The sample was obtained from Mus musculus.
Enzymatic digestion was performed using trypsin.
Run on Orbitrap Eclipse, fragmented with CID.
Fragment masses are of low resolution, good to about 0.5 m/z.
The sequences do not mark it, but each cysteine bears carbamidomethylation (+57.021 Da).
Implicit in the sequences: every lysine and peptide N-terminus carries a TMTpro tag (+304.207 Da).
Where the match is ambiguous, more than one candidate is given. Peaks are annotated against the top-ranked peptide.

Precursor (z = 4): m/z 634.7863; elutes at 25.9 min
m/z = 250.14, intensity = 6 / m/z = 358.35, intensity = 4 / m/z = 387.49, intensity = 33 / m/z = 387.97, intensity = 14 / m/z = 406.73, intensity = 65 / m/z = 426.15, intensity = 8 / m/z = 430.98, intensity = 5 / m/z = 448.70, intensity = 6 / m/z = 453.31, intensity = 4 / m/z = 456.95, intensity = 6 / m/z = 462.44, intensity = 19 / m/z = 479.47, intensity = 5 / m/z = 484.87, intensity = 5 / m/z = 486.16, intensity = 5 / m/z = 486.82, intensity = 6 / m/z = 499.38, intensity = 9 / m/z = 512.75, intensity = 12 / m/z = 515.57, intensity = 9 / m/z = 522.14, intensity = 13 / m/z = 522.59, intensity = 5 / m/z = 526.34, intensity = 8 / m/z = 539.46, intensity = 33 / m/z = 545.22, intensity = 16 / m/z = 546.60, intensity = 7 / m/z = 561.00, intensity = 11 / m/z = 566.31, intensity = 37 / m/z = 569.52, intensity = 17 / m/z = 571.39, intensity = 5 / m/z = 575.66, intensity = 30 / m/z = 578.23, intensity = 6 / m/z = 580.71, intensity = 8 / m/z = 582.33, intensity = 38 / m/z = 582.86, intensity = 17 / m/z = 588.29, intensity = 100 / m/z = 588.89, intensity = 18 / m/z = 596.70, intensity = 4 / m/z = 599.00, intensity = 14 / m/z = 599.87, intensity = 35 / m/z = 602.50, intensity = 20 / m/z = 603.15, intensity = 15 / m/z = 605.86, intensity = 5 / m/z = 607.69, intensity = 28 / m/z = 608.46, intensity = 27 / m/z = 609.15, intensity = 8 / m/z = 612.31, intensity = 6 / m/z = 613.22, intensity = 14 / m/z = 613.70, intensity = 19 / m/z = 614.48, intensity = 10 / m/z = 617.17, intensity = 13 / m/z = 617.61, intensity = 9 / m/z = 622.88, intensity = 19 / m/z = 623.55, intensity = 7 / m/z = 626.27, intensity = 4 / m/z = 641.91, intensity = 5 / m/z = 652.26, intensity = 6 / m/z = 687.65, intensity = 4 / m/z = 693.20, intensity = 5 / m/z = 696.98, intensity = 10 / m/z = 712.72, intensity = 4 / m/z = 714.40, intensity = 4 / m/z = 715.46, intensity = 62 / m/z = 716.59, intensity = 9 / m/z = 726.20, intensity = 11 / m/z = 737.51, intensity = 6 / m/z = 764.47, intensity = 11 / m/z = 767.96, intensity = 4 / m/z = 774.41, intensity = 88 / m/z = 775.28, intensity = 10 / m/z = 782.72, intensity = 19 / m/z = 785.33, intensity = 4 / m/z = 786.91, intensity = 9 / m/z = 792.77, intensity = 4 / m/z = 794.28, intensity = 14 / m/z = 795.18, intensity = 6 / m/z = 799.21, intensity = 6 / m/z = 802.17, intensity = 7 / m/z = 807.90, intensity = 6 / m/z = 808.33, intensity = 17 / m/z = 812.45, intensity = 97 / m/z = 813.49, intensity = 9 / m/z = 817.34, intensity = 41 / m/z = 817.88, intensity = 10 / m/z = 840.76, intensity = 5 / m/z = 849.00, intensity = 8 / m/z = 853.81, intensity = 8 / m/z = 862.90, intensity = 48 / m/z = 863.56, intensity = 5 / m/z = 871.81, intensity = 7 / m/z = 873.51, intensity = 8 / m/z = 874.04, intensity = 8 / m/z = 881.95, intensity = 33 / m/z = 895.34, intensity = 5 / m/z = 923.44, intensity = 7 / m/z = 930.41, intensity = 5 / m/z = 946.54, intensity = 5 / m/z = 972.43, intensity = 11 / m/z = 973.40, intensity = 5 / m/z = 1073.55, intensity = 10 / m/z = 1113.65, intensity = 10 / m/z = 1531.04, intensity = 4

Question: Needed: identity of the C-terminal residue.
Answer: R, that is, arginine.

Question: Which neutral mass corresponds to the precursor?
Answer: 2535.116 Da, where the mass equals 4 times (m/z − 1.00728).

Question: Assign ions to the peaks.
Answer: 715.46 = y7; 358.35 = y7++; 812.45 = y8; 406.73 = y8++; 972.43 = y9; 486.82 = y9++; 1073.55 = y10; 617.17 = y11++; 714.40 = y13++; 881.95 = y16++; 588.29 = y16+++; 499.38 = b2; 774.41 = b4; 387.49 = b4++; 862.90 = b12++; 716.59 = y7 isotope; 775.28 = b4 isotope; 813.49 = y8 isotope; 973.40 = y9 isotope

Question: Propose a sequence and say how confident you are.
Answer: GHCDPHTGHCTCPPGLSGER
Chance of being right: 99%

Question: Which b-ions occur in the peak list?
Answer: b2, b4 and b12.

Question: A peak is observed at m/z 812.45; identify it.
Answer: That's y8 at m/z 812.45, in other words the last 8 residues (PPGLSGER), charge 1+.